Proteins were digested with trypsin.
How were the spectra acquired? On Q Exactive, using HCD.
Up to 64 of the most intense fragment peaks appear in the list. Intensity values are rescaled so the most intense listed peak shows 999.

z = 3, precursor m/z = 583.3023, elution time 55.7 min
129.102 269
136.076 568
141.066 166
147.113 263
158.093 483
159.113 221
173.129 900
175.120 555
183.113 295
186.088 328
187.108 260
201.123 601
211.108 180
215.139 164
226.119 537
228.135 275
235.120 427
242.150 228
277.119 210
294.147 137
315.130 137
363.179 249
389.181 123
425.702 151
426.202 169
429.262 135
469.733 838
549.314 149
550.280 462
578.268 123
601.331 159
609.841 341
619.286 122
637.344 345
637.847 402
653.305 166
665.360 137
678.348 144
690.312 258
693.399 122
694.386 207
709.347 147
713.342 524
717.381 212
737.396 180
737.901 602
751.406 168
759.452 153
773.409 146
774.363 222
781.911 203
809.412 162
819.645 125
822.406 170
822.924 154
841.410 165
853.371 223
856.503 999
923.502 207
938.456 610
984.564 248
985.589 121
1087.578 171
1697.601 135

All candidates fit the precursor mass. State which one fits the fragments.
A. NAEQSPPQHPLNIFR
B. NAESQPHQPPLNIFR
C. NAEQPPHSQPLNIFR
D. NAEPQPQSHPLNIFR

B (NAESQPHQPPLNIFR). The b and y ion matches total 8 for A, 10 for B, 8 for C and 7 for D.

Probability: 99%
Fragment assignments: 158.09 is a2, 175.12 is y1, 186.09 is b2, 315.13 is b3, 363.18 is QPH internal, 549.31 is y4, 601.33 is y10-NH3++, 609.84 is y10++, 665.36 is y11-NH3++, 717.38 is y12++, 759.45 is y6, 781.91 is y13++, 856.50 is y7, 984.56 is y8